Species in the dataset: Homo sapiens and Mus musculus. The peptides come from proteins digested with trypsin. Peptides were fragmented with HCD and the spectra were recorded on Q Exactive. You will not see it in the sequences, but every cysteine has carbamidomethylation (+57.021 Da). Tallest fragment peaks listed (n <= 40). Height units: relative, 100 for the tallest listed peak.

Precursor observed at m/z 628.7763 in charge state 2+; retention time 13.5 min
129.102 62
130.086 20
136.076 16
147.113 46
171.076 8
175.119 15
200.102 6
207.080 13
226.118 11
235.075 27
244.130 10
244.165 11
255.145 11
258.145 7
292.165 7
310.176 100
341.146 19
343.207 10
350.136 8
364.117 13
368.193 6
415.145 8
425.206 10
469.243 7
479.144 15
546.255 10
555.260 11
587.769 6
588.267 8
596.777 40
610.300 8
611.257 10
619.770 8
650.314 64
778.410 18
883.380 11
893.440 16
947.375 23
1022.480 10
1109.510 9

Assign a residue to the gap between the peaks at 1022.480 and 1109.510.
The separation is 87.030, consistent with serine (S) at residue mass 87.032.

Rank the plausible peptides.
M(+15.99)SEDKPQDYK (prob. 99%)

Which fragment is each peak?
- 310.176: y2
- 650.314: y5
- 129.102: y1-H2O
- 147.113: y1
- 596.777: prec-CH4SO++
- 235.075: b2
- 947.375: b8
- 130.086: y1-NH3
- 341.146: int. PQD
- 778.410: y6
- 136.076: Imm-Y
- 893.440: y7
- 479.144: b4
- 364.117: b3
- 207.080: a2
- 883.380: b8-CH4SO
- 226.118: int. PQ
- 555.260: y9++
- 1022.480: y8
- 425.206: y3
- 546.255: y9-H2O++
- 244.130: int. DK
- 1109.510: y9
- 619.770: prec-H2O++
- 171.076: b2-CH4SO
- 415.145: b4-CH4SO
- 292.165: y2-H2O
- 469.243: int. DKPQ

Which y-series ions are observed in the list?
y1, y2, y3, y5, y6, y7, y8 and y9.